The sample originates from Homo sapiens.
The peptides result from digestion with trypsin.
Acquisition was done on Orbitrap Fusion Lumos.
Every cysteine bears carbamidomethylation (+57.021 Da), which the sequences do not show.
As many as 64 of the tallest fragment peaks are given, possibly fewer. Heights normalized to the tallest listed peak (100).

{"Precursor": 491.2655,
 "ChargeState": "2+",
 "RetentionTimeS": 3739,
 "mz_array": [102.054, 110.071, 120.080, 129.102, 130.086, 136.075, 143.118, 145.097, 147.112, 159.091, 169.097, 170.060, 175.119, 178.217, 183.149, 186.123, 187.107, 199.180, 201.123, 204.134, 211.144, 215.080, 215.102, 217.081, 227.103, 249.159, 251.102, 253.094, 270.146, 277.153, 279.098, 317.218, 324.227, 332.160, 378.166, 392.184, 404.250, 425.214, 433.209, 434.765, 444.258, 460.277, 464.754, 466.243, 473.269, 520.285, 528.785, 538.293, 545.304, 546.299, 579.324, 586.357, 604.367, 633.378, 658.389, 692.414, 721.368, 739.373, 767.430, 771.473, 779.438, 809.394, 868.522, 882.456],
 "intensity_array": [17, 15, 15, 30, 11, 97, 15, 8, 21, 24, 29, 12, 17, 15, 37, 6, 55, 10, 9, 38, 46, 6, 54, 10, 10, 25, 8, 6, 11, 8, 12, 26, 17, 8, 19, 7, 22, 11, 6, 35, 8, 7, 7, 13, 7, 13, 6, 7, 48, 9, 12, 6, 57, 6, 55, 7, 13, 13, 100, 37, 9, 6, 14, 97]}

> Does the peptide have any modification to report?
No reportable modification.

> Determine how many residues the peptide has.
Peptide length = 9 residues.

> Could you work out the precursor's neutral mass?
Multiplying (m/z − 1.00728) by 2 gives a neutral mass of 980.516 Da.

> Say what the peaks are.
129.102 = y1-H2O, 130.086 = y1-NH3, 136.075 = Y immonium, 147.112 = y1, 186.123 = y2-H2O, 187.107 = a2, 201.123 = int(LS), 204.134 = y2, 215.102 = b2, 249.159 = int(YL-CO), 251.102 = int(DY-CO), 277.153 = int(YL), 279.098 = int(DY), 317.218 = y3, 378.166 = b3, 392.184 = int(DYL), 404.250 = y4, 473.269 = y5-H2O, 586.357 = y6-H2O, 604.367 = y6, 767.430 = y7, 882.456 = y8

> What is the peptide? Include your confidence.
VDYLSSLGK - almost certain

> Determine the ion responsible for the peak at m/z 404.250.
The m/z 404.250 peak is y4, meaning the last 4 residues (SLGK), charge 1+.

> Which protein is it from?
Flotillin-2 (FLOT2, Q14254), residues 161 to 169.

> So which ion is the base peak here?
m/z 767.430 corresponds to y7, i.e. the last 7 residues (YLSSLGK), charge 1+.